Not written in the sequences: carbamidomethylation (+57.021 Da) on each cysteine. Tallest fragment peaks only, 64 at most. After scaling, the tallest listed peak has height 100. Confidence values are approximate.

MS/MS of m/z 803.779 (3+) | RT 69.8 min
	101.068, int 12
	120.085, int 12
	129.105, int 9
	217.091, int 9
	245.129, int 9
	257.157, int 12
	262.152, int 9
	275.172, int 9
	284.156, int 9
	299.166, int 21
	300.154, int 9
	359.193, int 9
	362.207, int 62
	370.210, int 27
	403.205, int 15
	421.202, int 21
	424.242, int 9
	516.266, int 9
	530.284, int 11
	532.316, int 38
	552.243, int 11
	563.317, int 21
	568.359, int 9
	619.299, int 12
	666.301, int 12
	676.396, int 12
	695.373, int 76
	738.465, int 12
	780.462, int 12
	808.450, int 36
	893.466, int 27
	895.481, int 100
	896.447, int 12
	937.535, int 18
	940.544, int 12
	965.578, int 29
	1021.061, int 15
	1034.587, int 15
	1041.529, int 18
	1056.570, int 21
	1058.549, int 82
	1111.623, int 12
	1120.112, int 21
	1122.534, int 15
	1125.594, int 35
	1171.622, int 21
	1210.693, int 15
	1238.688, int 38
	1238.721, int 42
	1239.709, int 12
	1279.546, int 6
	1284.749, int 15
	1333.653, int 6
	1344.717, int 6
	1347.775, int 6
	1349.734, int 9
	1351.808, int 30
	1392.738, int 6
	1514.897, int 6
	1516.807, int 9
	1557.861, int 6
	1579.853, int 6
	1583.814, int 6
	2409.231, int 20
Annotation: {"y2": 275.172, "y3": 362.207, "y5": 532.316, "y6": 695.373, "y7": 808.450, "y8": 895.481, "y9": 1058.549, "y10": 1171.622, "y13": 1557.861, "y19(2+)": 1120.112, "b3": 299.166, "b4": 370.210, "b7": 738.465, "b9": 965.578, "b10(2+)": 563.317, "b11": 1238.688, "b12": 1351.808, "b12(2+)": 676.396, "y9-NH3": 1041.529, "y19-NH3(2+)": 1111.623}
Top hit: AVQAVLRNLCLLYSLYGISQK [99%]
Mods: only the fixed ones
Elemental formula: C109H181N29O30S
Calculated mass: 2408.3250 Da
Explained intensity: 55%

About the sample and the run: Digestion protease: trypsin.